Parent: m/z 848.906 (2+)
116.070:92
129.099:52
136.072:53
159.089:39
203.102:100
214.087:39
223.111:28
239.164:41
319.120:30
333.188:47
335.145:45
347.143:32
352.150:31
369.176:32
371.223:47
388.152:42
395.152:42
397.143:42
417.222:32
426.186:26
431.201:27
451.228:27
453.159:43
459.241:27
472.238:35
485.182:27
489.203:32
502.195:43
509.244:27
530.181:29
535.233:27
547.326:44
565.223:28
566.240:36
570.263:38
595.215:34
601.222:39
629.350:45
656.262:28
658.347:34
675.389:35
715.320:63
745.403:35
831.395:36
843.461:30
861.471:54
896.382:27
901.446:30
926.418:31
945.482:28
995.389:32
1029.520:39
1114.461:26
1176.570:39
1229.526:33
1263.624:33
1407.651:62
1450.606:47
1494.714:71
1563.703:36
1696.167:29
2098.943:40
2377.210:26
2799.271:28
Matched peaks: 116.070 y1, 203.102 y2, 347.143 y4, 333.188 b3, 547.326 b5, 675.389 b6, 861.471 b7, 1176.570 b10, 1263.624 b11, 1407.651 b13, 1494.714 b14, 658.347 b6-NH3, 843.461 b7-H2O, 901.446 b8-NH3, 451.228 b8-NH3(2+), 1029.520 b9-H2O, 1563.703 b15-H2O, 319.120 internal SSGS, 502.195 internal WGEE, 159.089 immonium W
Sequences that fit:
* GKFITQWGEESSGSSP	99%
PTMs: none
Theoretical neutral mass: 1695.7740 Da
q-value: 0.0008
Organism: Homo sapiens
Stretches of unproven order: G1-F3, I4-T5, G8-E10

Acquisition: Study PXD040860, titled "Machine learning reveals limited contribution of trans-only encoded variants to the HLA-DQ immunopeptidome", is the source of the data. The biological source of the sample is Homo sapiens. Sample details: run type: fraction series; strain: IHW09061; material: HLA-homozygous B lymphoblastoid cells; medium: RPMI with 15% fetal bovine serum and sodium pyruvate; extract: HLA-DQ-bound peptides (SPVL3 antibody affinity eluate); fraction: RP-HPLC fraction 21. The workflow contained no protease digestion step. Instrument | TripleTOF 5600.